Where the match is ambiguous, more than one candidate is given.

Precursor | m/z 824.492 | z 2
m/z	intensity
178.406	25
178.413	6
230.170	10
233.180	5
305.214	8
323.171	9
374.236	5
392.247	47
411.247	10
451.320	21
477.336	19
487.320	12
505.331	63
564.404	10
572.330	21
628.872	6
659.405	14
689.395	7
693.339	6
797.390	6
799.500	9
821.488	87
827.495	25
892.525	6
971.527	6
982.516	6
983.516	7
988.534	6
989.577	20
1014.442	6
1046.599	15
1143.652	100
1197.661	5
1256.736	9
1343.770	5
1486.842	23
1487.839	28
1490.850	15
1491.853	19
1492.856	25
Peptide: [TMTpro]-SLPGPAPC[Carbamidomethyl]LK[TMTpro] (secure)
Formula: C62[13C]14H128N14[15N]4O19S; Calculated monoisotopic mass: 1646.9675 Da; Bond coverage: 8 of 9; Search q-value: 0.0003; Source protein: AMP deaminase 2 (AMPD2, Q01433); Taxon: Homo sapiens; Observed mass: 1646.969 Da; Residues whose order the peaks leave open: P7-C8
Identified fragments:
y8+: 1143.652
y4+: 821.488
b2+: 505.331
b1+: 392.247
b6+: 827.495
y1+: 451.320
y8++: 572.330
y6+: 989.577
a2+: 477.336
y7+: 1046.599
b4+: 659.405
b2-H2O+: 487.320
y2+: 564.404
int(PGPA): 323.171
y9+: 1256.736
a6+: 799.500
tag ion: 305.214
y9++: 628.872
y5+: 892.525
b9+: 1197.661

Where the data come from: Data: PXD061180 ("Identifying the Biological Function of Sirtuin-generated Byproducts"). The sample was sourced from Homo sapiens. The proteins were cleaved with trypsin. Mass spectrometer: Orbitrap Fusion Lumos. Fragmentation method: HCD.